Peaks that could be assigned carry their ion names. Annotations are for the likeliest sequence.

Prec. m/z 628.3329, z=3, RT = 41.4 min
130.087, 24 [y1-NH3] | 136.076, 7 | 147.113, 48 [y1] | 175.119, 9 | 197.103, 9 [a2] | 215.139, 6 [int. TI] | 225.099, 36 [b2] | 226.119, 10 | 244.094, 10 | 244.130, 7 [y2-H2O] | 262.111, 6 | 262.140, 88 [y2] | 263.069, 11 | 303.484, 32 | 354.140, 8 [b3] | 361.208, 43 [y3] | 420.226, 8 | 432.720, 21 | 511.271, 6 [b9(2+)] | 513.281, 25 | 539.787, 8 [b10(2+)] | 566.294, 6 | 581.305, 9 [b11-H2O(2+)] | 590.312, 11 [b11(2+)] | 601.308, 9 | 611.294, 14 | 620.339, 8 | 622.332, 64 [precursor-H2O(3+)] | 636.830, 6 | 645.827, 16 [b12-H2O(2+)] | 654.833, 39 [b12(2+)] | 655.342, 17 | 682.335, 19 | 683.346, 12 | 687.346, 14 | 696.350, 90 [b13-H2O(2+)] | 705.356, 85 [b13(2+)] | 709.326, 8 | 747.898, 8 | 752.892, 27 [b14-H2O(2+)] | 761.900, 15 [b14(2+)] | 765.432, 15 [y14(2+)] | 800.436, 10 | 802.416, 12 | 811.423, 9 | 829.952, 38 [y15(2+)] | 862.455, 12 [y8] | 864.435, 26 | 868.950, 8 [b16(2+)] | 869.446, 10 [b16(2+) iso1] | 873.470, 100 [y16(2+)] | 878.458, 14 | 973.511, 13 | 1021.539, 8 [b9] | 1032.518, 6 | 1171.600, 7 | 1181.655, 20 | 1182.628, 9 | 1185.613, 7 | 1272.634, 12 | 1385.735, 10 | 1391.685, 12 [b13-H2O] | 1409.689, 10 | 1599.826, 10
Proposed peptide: HSEIGRLEVGTETIVDK
Probability correct: 99%
Matched intensity: 66%
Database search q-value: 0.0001
Protein match: Hydroxymethylglutaryl-CoA synthase (Hmgs, Q7K4Q9)
Observed mass: 1881.977 Da

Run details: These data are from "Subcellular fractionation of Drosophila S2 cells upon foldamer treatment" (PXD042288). Organism(s): Drosophila melanogaster. Cleaved with trypsin. The peptide ions were fragmented by HCD; the mass spectrometer was Q Exactive HF.